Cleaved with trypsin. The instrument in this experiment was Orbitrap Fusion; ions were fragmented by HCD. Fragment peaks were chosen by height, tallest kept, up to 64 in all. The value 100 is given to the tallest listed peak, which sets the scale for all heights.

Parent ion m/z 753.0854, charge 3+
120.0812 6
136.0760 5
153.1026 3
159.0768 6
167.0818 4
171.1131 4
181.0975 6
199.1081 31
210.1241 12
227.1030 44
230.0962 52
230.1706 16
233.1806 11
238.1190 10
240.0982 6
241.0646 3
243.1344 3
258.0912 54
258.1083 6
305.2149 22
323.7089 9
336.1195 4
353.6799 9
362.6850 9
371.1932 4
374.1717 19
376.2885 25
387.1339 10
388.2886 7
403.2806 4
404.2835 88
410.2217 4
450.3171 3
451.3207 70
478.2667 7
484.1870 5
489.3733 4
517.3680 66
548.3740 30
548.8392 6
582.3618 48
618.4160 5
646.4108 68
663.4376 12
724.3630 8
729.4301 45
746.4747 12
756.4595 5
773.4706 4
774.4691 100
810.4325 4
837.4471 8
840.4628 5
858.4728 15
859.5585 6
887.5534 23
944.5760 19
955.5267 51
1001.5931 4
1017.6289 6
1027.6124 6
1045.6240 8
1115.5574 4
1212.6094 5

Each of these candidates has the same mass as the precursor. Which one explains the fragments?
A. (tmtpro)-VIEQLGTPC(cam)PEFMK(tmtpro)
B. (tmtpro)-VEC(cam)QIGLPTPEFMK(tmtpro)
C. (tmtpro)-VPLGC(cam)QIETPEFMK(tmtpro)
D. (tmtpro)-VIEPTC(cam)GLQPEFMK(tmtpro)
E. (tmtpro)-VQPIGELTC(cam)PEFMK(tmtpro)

A, (tmtpro)-VIEQLGTPC(cam)PEFMK(tmtpro).

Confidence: good
Peaks accounted for:
120.08: immonium F
159.08: GT internal
171.11: LG internal
181.10: TP-H2O internal
199.11: TP internal
227.10: PE internal
230.10: PC(cam)-CO internal
240.10: EQ-H2O internal
243.13: IE internal
258.09: PC(cam) internal
258.11: EQ internal
305.21: cleaved tag
371.19: IEQ internal
374.17: PEF internal
376.29: a1
387.13: C(cam)PE internal
404.28: b1
451.32: y1
478.27: y5^2
484.19: PC(cam)PE internal
489.37: a2
517.37: b2
582.36: y2
618.42: a3
646.41: b3
729.43: y3
746.47: a4
756.46: b4-H2O
774.47: b4
840.46: y4-H2O
858.47: y4
859.56: a5
887.55: b5
944.58: b6
955.53: y5
1017.63: a7
1027.61: b7-H2O
1045.62: b7
1115.56: y6
1212.61: y7